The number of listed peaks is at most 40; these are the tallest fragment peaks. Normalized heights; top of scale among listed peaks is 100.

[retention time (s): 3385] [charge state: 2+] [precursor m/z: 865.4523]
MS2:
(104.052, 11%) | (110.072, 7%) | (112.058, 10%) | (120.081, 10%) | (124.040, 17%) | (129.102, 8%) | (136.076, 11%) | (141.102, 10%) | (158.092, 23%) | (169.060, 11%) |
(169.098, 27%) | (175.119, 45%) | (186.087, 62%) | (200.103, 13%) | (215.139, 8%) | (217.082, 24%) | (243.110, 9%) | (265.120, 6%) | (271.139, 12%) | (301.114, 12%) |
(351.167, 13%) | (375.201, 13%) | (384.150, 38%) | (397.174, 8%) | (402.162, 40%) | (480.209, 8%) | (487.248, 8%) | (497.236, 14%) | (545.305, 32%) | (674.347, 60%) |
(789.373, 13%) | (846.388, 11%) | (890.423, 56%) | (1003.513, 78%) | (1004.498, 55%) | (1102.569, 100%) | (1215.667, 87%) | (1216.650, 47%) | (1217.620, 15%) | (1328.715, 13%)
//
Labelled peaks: 175.119 is y1+ +R | 375.201 is y3+ +AE | 545.305 is y5+ +GI | 674.347 is y6+ +E | 789.373 is y7+ +D | 890.423 is y8+ +T | 1003.513 is y9+ +I | 1102.569 is y10+ +V | 1215.667 is y11+ +L | 186.087 is b2+ +NA | 301.114 is b3+ +D | 402.162 is b4+ +T | 169.060 is b2-NH3+ | 384.150 is b4-H2O+ | 497.236 is b5-H2O+ | 158.092 is a2+ | 215.139 is internal TI | 217.082 is internal DT
Candidate sequences:
1) NADTILVITDEGIAER, 0.99
Modified residues: none; Elemental formula: C73H124N20O28; Error: +0.4 ppm; Explained intensity: 68%; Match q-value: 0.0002

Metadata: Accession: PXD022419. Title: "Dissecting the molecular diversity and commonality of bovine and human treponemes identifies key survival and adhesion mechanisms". Sample conditions: organism: Treponema pedis; material: cell pellet. Digestion of the proteins employed trypsin. Mass spectrometer: Q Exactive.